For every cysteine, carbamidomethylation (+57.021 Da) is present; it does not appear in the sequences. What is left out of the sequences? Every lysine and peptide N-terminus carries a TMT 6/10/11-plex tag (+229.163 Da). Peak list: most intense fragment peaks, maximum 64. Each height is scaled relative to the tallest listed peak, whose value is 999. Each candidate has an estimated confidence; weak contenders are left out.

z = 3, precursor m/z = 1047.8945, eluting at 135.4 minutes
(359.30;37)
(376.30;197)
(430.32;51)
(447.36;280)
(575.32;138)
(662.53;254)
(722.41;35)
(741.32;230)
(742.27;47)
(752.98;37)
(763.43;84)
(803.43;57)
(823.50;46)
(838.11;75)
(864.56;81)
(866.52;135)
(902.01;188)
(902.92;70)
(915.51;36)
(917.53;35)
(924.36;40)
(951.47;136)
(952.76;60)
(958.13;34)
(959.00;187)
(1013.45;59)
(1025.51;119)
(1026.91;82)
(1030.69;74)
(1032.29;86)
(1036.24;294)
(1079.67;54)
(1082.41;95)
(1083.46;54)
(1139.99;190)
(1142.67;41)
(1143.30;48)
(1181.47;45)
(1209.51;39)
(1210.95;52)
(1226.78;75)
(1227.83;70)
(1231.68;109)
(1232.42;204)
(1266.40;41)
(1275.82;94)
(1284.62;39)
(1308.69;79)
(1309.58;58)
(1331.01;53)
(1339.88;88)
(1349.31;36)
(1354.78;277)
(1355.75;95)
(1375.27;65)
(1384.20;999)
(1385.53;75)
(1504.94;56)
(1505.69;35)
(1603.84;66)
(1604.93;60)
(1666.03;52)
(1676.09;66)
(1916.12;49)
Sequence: YSLETTTGPEPVVAGAIFQSTTSQAK, 99%
Chemical formula: C134[13C]8H227N31[15N]2O46
Calculated monoisotopic mass: 3140.6647 Da
Matched intensity: 62%
Bond coverage: 18 of 25
Protein's organism: Paratrimastix pyriformis
Residues the ladder does not order: Y1-E4, P9-E10, P11-V12, S23-Q24
Fragment ions: 359.30 = y1-NH3, 376.30 = y1, 430.32 = y2-NH3, 447.36 = y2, 575.32 = y3 or b3-H2O, 662.53 = y4, 722.41 = b4, 763.43 = y5, 823.50 = b5, 838.11 = b14++, 864.56 = y6, 866.52 = b15++, 902.01 = b16++, 917.53 = y16++, 951.47 = y7, 959.00 = b17++, 1025.51 = b7, 1030.69 = y18++, 1032.29 = b18++, 1079.67 = y8, 1139.99 = b20++, 1210.95 = y22++, 1226.78 = y9, 1227.83 = y9 isotope, 1231.68 = b22-H2O++, 1308.69 = b10, 1309.58 = b10 isotope, 1384.20 = b25++, 1504.94 = b12, 1603.84 = b13, 1604.93 = b13 isotope, 1916.12 = b17

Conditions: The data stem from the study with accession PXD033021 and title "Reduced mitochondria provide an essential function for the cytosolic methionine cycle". This sample is of Paratrimastix pyriformis origin. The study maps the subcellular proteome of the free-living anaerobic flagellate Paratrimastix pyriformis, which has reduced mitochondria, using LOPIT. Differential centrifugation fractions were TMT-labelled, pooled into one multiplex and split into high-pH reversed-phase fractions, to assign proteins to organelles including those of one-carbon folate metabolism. Experimental condition: material: cells; tmt channels: differential centrifugation subcellular fractions (LOPIT). Proteolytic enzyme: trypsin. The measurements used Orbitrap Fusion as the mass spectrometer and CID for fragmentation. Fragment m/z values are accurate only to about 0.5.